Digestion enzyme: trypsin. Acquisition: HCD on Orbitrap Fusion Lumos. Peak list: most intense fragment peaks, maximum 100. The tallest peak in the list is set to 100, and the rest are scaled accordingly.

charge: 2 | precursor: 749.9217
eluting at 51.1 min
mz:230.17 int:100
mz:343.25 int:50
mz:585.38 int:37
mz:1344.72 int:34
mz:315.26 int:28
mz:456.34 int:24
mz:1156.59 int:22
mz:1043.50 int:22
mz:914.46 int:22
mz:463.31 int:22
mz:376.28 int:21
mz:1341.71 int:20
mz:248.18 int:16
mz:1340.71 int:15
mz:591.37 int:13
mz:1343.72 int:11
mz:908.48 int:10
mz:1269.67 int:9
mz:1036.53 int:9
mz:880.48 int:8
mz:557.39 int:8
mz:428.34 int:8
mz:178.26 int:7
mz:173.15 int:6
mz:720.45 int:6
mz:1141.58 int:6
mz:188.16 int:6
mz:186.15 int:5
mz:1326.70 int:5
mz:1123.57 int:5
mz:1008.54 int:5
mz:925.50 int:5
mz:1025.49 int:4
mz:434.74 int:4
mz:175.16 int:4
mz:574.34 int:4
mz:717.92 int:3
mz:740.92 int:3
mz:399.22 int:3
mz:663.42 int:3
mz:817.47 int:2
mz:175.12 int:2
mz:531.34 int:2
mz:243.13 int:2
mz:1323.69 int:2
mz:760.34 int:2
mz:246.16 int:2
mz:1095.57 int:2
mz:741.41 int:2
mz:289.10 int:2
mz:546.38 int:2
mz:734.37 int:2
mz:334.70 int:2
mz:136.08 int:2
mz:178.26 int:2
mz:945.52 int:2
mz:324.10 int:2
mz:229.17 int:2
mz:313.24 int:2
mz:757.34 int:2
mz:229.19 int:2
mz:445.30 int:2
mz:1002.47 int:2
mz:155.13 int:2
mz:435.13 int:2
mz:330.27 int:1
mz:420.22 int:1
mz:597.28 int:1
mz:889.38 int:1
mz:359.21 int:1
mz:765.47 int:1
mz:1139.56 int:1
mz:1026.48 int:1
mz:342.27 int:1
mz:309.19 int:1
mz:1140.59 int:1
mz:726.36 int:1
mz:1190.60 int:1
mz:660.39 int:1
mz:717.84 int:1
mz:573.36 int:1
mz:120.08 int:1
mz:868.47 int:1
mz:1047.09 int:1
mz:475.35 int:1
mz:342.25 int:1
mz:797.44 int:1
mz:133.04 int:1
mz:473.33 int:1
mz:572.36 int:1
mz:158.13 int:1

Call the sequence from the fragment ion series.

Neutral precursor mass: 1497.829 Da, from m/z 749.9217 at charge 2+.

y series, C-terminal end first, starting from the mass of water plus a proton (19.018):
y1 376.28: +357.26 = K(+229.16)
y2 463.31: +87.03 = S
y3 591.37: +128.06 = Q
y5 914.46: +323.09 = possibly C(+57.02) + Y (order not shown)
y6 1043.50: +129.04 = E
y7 1156.59: +113.09 = L/I
Step from the last y ion to MH+: 342.25 = L/I with the terminal +229.16

Series: b; read from: N-terminus; start: a proton (1.007):
b1 343.25: +342.24 = L/I with the terminal +229.16
b2 456.34: +113.09 = L/I
b3 585.38: +129.04 = E
b5 908.48: +323.10 = possibly C(+57.02) + Y (order not shown)
b6 1036.53: +128.05 = Q
b7 1123.57: +87.04 = S
The last b ion falls 357.26 short of MH+ minus water, which corresponds to K(+229.16)

Combined: [TMT6plex]-LLE{323.10}QSK[TMT6plex]. These steps give only the mass of each gap. Each L may be isoleucine.

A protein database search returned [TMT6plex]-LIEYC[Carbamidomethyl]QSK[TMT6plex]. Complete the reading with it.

323.10 = YC[Carbamidomethyl] (calculated 323.094)
Whole peptide: calculated 1497.827 Da, measured 1497.829.

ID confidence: 99%
Assigned peaks: 133.04 Imm-C(cam), 136.08 Imm-Y, 230.17 whole tag, 243.13 IE internal, 289.10 C[Carbamidomethyl]Q internal, 315.26 a1, 324.10 YC[Carbamidomethyl] internal, 343.25 b1, 376.28 y1, 428.34 a2, 445.30 y2-H2O, 456.34 b2, 463.31 y2, 557.39 a3, 573.36 y3-H2O, 574.34 y3-NH3, 585.38 b3, 591.37 y3, 734.37 y4-NH3, 740.92 p-H2O 2+, 741.41 p-NH3 2+, 880.48 a5, 908.48 b5, 914.46 y5, 1008.54 a6, 1025.49 y6-H2O, 1026.48 y6-NH3, 1036.53 b6, 1043.50 y6, 1095.57 a7, 1123.57 b7, 1139.56 y7-NH3, 1156.59 y7